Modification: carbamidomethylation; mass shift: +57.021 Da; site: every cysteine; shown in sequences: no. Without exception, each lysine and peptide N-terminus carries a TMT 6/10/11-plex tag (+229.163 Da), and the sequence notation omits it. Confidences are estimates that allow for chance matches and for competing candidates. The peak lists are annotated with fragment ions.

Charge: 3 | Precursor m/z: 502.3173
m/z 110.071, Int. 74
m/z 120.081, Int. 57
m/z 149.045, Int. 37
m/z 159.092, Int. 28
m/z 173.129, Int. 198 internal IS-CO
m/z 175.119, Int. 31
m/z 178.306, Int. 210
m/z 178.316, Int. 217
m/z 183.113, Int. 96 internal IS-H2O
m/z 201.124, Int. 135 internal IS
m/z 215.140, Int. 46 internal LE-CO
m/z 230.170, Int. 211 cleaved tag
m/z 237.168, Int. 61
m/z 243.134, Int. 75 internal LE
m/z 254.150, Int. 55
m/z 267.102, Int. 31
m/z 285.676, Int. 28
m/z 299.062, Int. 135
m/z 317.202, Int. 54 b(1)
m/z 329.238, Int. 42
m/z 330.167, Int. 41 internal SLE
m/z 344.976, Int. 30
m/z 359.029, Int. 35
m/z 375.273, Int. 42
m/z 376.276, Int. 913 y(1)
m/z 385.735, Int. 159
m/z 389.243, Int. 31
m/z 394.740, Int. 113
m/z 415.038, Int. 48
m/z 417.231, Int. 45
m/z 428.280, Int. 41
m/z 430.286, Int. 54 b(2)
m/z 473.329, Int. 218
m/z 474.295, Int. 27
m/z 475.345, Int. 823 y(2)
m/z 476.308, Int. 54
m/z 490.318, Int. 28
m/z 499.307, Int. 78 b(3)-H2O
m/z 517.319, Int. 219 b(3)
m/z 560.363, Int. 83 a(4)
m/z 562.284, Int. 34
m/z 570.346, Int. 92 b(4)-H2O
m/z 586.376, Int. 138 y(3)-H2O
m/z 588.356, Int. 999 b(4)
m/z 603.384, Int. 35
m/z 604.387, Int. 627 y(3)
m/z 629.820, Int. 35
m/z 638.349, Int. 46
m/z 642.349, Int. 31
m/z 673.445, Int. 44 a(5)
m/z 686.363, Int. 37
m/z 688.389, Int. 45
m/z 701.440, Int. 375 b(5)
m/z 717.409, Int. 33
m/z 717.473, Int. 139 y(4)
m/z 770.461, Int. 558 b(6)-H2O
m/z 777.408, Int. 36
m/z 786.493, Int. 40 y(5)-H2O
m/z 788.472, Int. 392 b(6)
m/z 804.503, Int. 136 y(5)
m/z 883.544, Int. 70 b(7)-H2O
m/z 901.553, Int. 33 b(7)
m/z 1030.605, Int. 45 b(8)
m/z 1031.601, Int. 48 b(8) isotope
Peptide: SISAISLEVK
Estimated confidence: 0.99
Not ruled out: none in contention
Error: +1.5 ppm | Backbone bonds with an ion: 9 of 9 | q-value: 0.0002 | Observed mass: 1503.930 Da | Order taken from the database: none

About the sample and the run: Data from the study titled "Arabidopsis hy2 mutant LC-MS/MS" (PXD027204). Organism: Arabidopsis thaliana. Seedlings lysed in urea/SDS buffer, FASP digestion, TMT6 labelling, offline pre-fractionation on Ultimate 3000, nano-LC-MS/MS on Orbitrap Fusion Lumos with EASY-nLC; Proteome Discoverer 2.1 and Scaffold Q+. Sample conditions: strain: Col-4; material: seedlings; genotype: wild type; medium: half-strength Murashige and Skoog, 1% sucrose, agar; fraction: 5. The proteins had been digested by trypsin. Precursors were fragmented using HCD; instrument: Orbitrap Fusion Lumos.